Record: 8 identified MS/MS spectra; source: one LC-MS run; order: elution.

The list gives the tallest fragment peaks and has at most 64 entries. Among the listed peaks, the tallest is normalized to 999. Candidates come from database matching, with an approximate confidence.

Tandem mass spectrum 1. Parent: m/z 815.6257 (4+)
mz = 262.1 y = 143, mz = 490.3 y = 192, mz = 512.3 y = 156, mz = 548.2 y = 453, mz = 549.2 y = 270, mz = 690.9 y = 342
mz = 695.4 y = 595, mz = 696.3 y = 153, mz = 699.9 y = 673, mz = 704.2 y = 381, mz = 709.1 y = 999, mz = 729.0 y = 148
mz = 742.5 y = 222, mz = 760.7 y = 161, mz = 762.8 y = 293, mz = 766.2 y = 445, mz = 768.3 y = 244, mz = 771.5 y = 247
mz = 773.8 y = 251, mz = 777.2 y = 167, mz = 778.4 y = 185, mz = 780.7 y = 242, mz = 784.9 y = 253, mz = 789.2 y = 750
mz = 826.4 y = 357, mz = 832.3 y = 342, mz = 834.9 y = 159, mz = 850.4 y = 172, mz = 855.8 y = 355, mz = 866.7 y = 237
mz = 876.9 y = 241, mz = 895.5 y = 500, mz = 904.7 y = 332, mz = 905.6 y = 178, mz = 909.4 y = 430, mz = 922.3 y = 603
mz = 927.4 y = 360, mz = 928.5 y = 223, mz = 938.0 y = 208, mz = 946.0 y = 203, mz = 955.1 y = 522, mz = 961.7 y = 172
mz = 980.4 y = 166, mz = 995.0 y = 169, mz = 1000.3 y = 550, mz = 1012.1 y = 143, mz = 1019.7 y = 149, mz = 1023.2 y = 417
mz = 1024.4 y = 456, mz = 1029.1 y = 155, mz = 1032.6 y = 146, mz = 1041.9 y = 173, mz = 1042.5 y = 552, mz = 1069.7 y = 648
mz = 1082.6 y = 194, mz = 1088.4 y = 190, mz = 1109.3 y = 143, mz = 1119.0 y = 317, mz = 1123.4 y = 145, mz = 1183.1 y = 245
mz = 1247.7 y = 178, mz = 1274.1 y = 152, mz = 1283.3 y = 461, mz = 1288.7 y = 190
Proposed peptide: SASAC(+57.02)PTPTHTPQDSLTGVGGDVQEAFAQSSR - 0.90
PTMs: carbamidomethylation on C5
Share of listed intensity explained: 34%
Measured neutral mass: 3258.474 Da
Peak identities:
mz,ion
1069.7,b22++
695.4,y6
955.1,b19++
895.5,y8
1283.3,b26++
548.2,y5
766.2,y7
1023.2,y9
826.4,b16++
904.7,y18++
1119.0,b23++
1183.1,b24++
876.9,b17++
946.0,b19-H2O++
1247.7,b25++
512.3,y9++
696.3,y6 isotope
1274.1,b26-H2O++
262.1,y2
1012.1,b21++

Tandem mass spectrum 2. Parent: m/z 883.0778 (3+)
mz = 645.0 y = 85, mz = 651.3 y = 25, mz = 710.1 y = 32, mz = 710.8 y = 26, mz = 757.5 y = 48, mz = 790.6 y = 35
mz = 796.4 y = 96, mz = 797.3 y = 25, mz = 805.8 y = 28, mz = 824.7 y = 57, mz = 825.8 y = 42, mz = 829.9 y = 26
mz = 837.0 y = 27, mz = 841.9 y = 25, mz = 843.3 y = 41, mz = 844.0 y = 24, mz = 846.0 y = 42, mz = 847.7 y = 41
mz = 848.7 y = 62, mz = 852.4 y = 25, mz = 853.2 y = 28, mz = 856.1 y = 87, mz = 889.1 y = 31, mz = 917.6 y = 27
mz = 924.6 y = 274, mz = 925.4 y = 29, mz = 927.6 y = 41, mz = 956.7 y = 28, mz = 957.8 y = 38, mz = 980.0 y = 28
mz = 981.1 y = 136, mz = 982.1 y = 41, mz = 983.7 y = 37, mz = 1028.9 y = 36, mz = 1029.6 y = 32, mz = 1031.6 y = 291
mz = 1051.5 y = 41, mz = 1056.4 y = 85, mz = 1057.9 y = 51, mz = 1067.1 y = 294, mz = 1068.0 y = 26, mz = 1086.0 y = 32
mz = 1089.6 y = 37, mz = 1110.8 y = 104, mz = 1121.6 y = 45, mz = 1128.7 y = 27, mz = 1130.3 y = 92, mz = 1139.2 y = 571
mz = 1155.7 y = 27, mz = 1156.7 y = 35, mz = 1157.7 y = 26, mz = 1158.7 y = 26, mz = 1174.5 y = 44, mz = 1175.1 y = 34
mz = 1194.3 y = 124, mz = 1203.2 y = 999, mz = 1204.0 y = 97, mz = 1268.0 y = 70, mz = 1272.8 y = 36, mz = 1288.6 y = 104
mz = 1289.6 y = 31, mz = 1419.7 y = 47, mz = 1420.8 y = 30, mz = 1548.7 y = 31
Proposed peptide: LEGAGSATIAEVEMPFYEDKSGMSK - 0.99
PTMs: none
Share of listed intensity explained: 65%
Measured neutral mass: 2646.212 Da
Peak identities:
mz,ion
1203.2,y23++
1139.2,y21++
1067.1,y19++
1031.6,y18++
924.6,y16++
981.1,y17++
1194.3,y23-H2O++
1110.8,y20++
1288.6,y11
796.4,y23-H2O+++
1130.3,y21-H2O++
645.0,y11++
1419.7,y12
1548.7,y13
1289.6,y11 isotope
889.1,y15++
1420.8,y12 isotope

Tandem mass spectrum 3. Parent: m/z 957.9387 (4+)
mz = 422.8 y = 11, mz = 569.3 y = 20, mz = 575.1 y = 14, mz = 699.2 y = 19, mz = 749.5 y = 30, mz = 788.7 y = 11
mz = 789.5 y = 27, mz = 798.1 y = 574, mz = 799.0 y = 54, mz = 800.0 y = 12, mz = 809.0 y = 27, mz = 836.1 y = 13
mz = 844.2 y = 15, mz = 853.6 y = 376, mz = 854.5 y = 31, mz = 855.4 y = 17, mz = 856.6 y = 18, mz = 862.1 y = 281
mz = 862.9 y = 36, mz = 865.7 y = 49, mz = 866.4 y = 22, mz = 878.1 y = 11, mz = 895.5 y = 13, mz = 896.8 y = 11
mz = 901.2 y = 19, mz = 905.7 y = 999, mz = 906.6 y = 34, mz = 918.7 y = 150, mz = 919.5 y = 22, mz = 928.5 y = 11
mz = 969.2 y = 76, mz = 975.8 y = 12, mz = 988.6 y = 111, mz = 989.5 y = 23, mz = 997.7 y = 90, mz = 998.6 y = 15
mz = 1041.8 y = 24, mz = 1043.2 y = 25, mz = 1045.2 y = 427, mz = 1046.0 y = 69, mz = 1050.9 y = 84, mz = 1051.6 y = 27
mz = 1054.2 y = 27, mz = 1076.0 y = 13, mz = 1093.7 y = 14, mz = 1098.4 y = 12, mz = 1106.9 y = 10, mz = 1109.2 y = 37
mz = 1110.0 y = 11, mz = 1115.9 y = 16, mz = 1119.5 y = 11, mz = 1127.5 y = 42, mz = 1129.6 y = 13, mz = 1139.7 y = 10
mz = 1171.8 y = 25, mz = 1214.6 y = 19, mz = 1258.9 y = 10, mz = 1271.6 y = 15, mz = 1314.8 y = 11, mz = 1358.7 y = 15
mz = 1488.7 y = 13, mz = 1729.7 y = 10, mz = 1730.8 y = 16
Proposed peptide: (+42.01)-MELSDVHC(+57.02)LSGSEELYTIQPTPPAGDDGSGSRPQR - 0.90
PTMs: acetylation on the N-terminus and carbamidomethylation on C8
Share of listed intensity explained: 56%
Measured neutral mass: 3827.726 Da
Peak identities:
mz,ion
798.1,y16++
1045.2,b18-H2O++
853.6,y24+++
862.1,y17++
918.7,y18++
988.6,b17-H2O++
997.7,b17++
1050.9,y20++
969.2,y19++
865.7,b15++
1127.5,b9
749.5,y15++
809.0,b14++
1054.2,b18++
1171.8,y22++

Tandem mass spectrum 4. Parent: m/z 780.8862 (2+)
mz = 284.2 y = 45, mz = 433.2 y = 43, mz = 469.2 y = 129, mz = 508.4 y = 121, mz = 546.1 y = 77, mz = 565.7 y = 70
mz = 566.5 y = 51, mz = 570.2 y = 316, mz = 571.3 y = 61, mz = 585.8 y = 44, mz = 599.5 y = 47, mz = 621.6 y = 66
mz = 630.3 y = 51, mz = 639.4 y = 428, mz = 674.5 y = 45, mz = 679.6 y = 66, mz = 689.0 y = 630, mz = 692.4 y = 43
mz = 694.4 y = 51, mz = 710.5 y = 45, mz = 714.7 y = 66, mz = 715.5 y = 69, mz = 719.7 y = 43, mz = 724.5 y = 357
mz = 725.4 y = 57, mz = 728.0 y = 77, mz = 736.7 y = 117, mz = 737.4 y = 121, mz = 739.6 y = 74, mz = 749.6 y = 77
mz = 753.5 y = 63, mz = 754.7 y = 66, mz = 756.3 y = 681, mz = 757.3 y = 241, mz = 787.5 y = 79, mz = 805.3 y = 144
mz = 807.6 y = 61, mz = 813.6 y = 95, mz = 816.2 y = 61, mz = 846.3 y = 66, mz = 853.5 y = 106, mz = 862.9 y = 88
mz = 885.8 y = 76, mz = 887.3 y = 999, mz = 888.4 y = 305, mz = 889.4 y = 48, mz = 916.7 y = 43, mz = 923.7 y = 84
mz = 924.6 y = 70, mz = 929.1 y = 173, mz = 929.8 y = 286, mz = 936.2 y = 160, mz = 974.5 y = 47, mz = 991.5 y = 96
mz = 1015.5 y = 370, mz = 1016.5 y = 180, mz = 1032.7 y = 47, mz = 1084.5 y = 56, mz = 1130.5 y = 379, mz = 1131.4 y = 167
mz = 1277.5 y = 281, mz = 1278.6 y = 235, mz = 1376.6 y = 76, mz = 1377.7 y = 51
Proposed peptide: IAVFDKMWTYMR - 0.99
PTMs: none
Share of listed intensity explained: 70%
Measured neutral mass: 1559.758 Da
Peak identities:
mz,ion
887.3,y6
756.3,y5
689.0,y10++
639.4,y9++
1130.5,y8
1015.5,y7
724.5,y11++
570.2,y4
888.4,y6 isotope
1277.5,y9
757.3,y5 isotope
1278.6,y9 isotope
1016.5,y7 isotope
1131.4,y8 isotope
805.3,b7
469.2,y3
508.4,y7++
991.5,b8
787.5,b7-H2O
1376.6,y10
565.7,y8++
571.3,y4 isotope
630.3,y9-H2O++
1377.7,y10 isotope
974.5,b8-NH3
284.2,b3
674.5,b6

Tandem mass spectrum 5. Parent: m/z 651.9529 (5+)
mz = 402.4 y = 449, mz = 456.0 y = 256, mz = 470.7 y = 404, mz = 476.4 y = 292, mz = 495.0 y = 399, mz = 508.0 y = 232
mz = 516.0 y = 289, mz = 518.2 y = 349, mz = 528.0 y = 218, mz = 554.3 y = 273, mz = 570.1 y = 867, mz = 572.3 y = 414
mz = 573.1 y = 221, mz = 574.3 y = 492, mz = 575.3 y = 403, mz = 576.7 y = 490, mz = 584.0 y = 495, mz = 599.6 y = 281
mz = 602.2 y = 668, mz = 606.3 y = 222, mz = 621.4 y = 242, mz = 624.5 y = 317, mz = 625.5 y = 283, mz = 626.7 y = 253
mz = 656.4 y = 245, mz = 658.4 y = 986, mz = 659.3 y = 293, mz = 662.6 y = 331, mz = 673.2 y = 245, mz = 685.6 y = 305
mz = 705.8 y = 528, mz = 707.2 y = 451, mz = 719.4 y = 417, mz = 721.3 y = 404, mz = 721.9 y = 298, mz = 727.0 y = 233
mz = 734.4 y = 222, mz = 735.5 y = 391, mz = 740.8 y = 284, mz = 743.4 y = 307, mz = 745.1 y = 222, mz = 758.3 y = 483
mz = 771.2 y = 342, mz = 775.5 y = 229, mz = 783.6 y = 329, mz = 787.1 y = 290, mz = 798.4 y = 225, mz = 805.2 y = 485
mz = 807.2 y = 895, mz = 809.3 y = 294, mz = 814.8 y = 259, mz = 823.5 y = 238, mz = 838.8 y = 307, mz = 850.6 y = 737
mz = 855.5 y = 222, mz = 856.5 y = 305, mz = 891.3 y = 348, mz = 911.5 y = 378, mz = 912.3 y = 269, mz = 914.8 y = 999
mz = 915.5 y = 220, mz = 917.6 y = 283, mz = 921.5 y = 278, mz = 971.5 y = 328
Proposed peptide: RLSNVSSSGSINLLESPQLATLAEDVTAALAK - 0.90
PTMs: none
Share of listed intensity explained: 15%
Measured neutral mass: 3254.728 Da
Peak identities:
mz,ion
914.8,y18++
658.4,b13++
574.3,y6
402.4,y4
917.6,y9
656.4,y7-NH3

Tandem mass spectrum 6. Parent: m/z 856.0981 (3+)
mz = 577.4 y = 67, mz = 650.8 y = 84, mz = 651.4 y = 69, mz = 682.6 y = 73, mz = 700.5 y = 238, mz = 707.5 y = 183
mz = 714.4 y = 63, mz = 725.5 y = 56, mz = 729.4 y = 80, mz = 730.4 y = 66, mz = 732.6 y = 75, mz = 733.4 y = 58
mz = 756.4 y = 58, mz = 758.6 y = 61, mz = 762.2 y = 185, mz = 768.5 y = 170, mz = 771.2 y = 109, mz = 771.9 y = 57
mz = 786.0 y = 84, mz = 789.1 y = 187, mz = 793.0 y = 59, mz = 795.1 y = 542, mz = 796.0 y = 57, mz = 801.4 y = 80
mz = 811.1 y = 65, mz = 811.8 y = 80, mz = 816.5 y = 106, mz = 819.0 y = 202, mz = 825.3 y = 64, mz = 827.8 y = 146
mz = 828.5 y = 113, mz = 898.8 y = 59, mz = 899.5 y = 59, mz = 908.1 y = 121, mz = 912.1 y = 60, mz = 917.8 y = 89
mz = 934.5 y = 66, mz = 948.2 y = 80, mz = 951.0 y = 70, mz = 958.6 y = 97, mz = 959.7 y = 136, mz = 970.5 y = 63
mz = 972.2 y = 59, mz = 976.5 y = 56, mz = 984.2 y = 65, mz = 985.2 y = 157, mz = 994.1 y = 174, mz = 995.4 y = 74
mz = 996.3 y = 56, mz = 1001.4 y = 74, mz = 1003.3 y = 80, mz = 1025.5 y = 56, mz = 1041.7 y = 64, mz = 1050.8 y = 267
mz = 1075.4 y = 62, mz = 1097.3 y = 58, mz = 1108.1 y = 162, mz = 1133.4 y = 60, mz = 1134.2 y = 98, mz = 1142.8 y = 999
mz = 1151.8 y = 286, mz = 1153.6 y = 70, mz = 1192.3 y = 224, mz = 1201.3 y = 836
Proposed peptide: KVNAEGTPEQVFLQLC(+57.02)TAIDSVF - 0.99
PTMs: carbamidomethylation on C16
Share of listed intensity explained: 53%
Measured neutral mass: 2565.272 Da
Peak identities:
mz,ion
1142.8,b21-H2O++
1201.3,b22++
1151.8,b21++
1050.8,b19++
700.5,b7
1192.3,b22-H2O++
819.0,b15-H2O++
707.5,b13++
994.1,b18++
1108.1,b20++
985.2,b18-H2O++
827.8,b15++
908.1,b16++
771.2,b14++
958.6,b17++
650.8,b12++
651.4,y6
577.4,b11++
1025.5,y9

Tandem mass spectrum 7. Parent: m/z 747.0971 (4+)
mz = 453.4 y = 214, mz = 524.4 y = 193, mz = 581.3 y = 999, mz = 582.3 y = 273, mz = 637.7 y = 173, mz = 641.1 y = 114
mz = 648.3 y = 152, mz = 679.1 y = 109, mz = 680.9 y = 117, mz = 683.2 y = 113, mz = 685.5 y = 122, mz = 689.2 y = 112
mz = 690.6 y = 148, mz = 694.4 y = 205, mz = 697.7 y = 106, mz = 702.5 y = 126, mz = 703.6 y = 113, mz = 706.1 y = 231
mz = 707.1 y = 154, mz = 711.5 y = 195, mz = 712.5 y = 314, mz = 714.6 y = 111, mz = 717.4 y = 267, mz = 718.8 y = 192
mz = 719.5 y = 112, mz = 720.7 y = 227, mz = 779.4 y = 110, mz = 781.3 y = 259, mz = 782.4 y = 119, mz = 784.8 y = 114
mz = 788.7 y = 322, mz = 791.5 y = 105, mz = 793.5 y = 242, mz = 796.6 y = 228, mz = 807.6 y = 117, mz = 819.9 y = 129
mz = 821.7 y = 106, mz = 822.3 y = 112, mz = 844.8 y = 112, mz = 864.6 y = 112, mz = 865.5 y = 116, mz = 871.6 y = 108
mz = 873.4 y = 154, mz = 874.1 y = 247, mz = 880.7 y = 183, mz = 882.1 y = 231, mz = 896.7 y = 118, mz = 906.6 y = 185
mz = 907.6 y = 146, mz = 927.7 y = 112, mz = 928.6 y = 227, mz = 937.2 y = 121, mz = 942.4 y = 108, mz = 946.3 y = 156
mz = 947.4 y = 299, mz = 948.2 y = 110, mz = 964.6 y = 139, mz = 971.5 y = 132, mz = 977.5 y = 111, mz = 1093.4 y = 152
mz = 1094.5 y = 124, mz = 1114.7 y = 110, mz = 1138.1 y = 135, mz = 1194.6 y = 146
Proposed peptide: ETQSSESTNEFGIFNSLWFSLGAFMR - 0.99
PTMs: none
Share of listed intensity explained: 36%
Measured neutral mass: 2984.359 Da
Peak identities:
mz,ion
581.3,y5
788.7,y13++
947.4,b9-NH3 or y16++
582.3,y5 isotope
781.3,y7
706.1,b13++
928.6,y8
453.4,y3
694.4,y6
524.4,y4
873.4,y15++
1093.4,b10
1094.5,b10 isotope
782.4,y7 isotope
779.4,b14++ or y13-H2O++
1114.7,y9

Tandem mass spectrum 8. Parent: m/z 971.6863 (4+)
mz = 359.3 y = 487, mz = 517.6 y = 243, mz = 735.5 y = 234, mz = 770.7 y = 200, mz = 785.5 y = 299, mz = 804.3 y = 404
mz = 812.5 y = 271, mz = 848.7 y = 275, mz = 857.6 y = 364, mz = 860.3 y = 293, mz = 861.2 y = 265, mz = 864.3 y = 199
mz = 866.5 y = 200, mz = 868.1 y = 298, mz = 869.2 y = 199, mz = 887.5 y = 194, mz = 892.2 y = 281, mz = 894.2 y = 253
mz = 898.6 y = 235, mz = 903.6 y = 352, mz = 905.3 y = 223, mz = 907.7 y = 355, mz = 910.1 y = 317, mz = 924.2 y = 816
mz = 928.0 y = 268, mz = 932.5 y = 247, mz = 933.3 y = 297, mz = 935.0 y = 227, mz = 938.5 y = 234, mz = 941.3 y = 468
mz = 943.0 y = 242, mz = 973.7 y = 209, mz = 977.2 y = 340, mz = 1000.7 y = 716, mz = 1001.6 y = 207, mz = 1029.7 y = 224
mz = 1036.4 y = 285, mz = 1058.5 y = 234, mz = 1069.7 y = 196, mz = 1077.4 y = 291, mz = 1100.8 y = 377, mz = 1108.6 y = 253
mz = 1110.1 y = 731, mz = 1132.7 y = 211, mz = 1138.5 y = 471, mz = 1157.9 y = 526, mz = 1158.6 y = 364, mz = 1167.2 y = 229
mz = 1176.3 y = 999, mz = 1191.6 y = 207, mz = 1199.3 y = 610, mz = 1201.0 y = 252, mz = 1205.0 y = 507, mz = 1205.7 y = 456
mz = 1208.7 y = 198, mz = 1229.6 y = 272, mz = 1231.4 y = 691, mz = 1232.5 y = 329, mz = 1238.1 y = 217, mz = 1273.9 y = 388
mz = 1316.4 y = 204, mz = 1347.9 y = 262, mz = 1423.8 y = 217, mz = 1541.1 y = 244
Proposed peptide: DQTTSDQSNEFGIFNSLWFSLGAFMQQGC(+57.02)DISPR - 0.90
PTMs: carbamidomethylation on C29
Share of listed intensity explained: 28%
Measured neutral mass: 3882.716 Da
Peak identities:
mz,ion
1000.7,y17++
1231.4,y21++
1157.9,y20++
359.3,y3
804.3,y7
1273.9,b23++
1100.8,y19++
907.7,y16++
977.2,b9
1036.4,b18++
932.5,y8
1541.1,b27++
943.0,b17++
1238.1,b22++
1191.6,y10
1316.4,y23++

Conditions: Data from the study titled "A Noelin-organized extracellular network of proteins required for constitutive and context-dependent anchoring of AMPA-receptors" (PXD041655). Species listed for the study: Mus musculus and Rattus norvegicus. Sample conditions: method: Orbitrap Elite, nanoLC-MS/MS, CID top-10, positive; genotype: Noelin-1/2/3 triple knockout; treatment: affinity purification with anti-GluA1-4 antibody mix. Digestion: trypsin. The peptide ions were fragmented by CID. Expect fragment mass errors of up to 0.5 m/z.